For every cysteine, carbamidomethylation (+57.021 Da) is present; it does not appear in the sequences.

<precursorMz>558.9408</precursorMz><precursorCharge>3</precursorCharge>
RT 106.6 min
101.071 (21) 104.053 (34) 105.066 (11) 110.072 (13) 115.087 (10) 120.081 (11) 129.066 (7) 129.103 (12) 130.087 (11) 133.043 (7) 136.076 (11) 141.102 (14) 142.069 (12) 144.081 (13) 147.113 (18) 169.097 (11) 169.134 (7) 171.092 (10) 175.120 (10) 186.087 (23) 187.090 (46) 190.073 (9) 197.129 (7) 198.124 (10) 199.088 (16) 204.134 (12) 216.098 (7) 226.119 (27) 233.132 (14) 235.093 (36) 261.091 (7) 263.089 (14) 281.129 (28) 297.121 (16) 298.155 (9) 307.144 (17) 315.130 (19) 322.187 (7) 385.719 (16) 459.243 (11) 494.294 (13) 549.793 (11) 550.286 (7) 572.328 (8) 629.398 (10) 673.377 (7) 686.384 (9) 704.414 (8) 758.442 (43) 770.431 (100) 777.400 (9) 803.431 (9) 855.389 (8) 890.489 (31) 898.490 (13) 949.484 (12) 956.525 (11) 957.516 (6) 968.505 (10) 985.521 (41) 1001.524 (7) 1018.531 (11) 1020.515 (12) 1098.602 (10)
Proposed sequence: MMEGQISQPTLHFR, 0.99
Mods: none | Elemental formula: C72H115N21O21S2 | Calculated mass: 1673.8018 Da | Precursor mass error: -0.7 ppm | Matched intensity: 39% | Bond coverage: 10 of 13 | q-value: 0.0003
Explained peaks: 101.071 (Q immonium); 104.053 (M immonium); 110.072 (H immonium); 120.081 (F immonium); 175.120 (y1); 235.093 (a2); 263.089 (b2); 297.121 (internal EGQ-H2O); 315.130 (internal EGQ); 322.187 (y2); 385.719 (y6++); 459.243 (y3); 572.328 (y4); 673.377 (y5); 770.431 (y6); 898.490 (y7); 985.521 (y8); 1098.602 (y9)

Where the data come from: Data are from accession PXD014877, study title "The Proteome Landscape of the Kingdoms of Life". Recorded for this sample: organism: Gallus gallus; fraction: high-pH fraction 7. The proteins were cleaved with trypsin. The peptide ions were fragmented by HCD; the mass spectrometer was Q Exactive.